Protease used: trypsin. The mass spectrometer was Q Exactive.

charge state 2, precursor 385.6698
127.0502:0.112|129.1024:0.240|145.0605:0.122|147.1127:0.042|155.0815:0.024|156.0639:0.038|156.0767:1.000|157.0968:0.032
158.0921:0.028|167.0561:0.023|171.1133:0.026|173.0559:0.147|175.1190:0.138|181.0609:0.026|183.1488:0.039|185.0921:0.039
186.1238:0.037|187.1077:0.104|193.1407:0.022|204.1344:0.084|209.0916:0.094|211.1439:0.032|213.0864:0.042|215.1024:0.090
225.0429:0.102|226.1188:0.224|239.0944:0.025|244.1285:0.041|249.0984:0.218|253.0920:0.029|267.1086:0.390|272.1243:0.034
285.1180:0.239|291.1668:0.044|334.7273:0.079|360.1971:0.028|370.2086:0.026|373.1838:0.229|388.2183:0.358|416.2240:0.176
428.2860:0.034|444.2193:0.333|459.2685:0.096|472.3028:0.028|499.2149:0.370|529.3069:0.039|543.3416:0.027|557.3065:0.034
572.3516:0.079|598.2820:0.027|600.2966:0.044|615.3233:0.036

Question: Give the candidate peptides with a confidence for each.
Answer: DGVDVEH, probability 85%

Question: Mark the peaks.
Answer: a2+ = 145.0605; y1+ = 156.0767; b2+ = 173.0559; a3+ = 244.1285; y2-H2O+ = 267.1086; b3+ = 272.1243; y2+ = 285.1180; y4+ = 499.2149; y5+ = 598.2820

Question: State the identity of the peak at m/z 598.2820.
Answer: Peak at m/z 598.2820, assigned y5+: the last 5 residues (VDVEH), charge 1+.

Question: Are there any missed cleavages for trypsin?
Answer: Zero.

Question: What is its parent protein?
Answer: Uncharacterized protein (AFUA_4G09310, Q4WPH8, Aspergillus fumigatus), residues 197 to 203.

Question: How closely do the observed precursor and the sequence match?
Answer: Taking 385.6694 as the calculated m/z, the error equals +1.0 ppm.